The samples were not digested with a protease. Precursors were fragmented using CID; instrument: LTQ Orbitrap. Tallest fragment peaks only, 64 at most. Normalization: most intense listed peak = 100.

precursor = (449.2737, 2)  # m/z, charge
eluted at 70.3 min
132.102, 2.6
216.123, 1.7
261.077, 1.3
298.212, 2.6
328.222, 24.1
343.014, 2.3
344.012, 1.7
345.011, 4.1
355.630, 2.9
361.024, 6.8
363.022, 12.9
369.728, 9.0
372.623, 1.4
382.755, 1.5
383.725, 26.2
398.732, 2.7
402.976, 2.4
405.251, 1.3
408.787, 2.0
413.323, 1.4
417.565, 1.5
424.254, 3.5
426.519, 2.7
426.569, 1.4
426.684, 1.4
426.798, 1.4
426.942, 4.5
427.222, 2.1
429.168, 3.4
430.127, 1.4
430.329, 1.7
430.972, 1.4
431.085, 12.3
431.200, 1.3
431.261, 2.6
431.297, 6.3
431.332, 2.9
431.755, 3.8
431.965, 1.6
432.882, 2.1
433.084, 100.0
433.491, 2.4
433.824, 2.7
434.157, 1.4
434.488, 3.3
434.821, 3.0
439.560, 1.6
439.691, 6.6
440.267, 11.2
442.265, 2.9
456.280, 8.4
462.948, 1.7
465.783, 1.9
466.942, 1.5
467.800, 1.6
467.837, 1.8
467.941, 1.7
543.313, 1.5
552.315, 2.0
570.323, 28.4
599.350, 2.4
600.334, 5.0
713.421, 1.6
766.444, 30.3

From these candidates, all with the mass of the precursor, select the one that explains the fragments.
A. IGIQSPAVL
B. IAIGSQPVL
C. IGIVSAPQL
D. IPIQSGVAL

B, peptide IAIGSQPVL.

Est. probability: 99%
Peak assignments: 766.444 -> b8, 570.323 -> b6, 328.222 -> y3, 440.267 -> parent-H2O^2+, 456.280 -> y4, 600.334 -> y6, 424.254 -> b5-H2O, 442.265 -> b5, 132.102 -> y1, 298.212 -> b3, 552.315 -> b6-H2O, 713.421 -> y7, 543.313 -> y5